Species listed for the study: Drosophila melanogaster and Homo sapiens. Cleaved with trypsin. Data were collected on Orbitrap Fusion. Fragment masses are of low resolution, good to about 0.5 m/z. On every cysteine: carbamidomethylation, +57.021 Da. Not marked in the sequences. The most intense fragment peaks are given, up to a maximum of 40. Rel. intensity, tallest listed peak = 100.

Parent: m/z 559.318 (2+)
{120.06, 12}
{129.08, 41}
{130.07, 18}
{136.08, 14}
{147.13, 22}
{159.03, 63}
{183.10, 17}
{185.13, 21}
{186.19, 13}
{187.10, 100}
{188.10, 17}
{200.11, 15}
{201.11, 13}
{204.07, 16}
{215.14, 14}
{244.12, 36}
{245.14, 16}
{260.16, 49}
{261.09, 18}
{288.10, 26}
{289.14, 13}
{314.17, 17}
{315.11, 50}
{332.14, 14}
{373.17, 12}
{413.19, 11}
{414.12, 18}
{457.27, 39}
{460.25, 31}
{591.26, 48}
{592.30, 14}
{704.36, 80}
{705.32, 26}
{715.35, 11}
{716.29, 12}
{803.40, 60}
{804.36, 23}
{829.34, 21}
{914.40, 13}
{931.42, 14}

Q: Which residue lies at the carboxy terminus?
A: That is lysine (K).

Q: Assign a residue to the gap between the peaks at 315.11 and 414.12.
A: The gap equals 99.01 and corresponds to valine (V), which has a residue mass of 99.07.

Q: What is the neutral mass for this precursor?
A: Applying (m/z − 1.00728) × 2 yields 1116.621 Da.

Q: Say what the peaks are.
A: y1 (147.13), y2 (260.16), y3 (373.17), y4 (460.25), y5 (591.26), y6 (704.36), y7 (803.40), y8 (931.42), b2 (187.10), b3 (315.11), b4 (414.12), y1-H2O (129.08), a2 (159.03), y5 isotope (592.30), y6 isotope (705.32), y7 isotope (804.36)

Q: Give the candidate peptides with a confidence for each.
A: DAQVIMSILK
Est. probability: 0.99

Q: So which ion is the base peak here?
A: The identity of the m/z 187.10 peak is b2: the first 2 residues (DA), charge 1+.